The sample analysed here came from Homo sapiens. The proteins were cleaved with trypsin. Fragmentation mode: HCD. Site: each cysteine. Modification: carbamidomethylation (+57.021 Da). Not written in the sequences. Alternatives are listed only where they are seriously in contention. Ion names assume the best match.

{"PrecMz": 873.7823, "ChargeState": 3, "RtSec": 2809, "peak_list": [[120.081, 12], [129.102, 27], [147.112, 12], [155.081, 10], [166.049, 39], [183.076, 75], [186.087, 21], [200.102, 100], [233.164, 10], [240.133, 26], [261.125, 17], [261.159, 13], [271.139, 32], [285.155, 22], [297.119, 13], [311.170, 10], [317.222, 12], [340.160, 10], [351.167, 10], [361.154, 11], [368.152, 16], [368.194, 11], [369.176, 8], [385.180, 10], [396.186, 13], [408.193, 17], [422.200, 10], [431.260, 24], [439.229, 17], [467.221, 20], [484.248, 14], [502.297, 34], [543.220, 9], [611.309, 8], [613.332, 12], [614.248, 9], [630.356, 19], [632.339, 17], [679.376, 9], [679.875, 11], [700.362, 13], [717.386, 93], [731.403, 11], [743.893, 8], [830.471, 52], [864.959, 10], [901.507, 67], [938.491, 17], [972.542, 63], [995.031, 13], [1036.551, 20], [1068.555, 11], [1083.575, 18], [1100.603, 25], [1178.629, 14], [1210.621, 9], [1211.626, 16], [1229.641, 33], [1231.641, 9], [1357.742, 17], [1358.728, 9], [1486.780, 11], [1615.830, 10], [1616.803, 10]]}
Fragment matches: 120.081 (imm(F)) | 129.102 (y1-H2O) | 147.112 (y1) | 183.076 (b2-NH3) | 186.087 (int(AN)) | 200.102 (b2) | 233.164 (int(LF-CO)) | 261.125 (int(M[Oxidation]L)) | 261.159 (int(LF)) | 271.139 (b3) | 285.155 (int(ANV)) | 361.154 (int(NVM[Oxidation])) | 368.152 (b4-NH3) | 385.180 (b4) | 408.193 (int(M[Oxidation]LF)) | 431.260 (y4) | 467.221 (b5-NH3) | 484.248 (b5) | 502.297 (y5) | 613.332 (y6-NH3) | 630.356 (y6) | 679.376 (y13^2) | 679.875 (y13^2+i) | 700.362 (y7-NH3) | 717.386 (y7) | 743.893 (y14^2) | 830.471 (y8) | 864.959 (y16^2) | 901.507 (y9) | 938.491 (y17^2) | 972.542 (y10) | 995.031 (y18^2) | 1036.551 (y19-CH4SO^2) | 1068.555 (y19^2) | 1083.575 (y11-NH3) | 1100.603 (y11) | 1178.629 (y22-CH4SO^2) | 1210.621 (y22^2) | 1211.626 (y12-H2O) | 1229.641 (y12) | 1357.742 (y13) | 1486.780 (y14) | 1615.830 (y15)
Possible identities:
1. AQANVM[Oxidation]LFLEEKEQAALSQANGIK (confident)
Molecular formula: C113H187N31O38S | Cleavages seen: 20 of 23 | Precursor neutral mass: 2618.325 Da | Stretches of unproven order: A1-Q2, N21-I23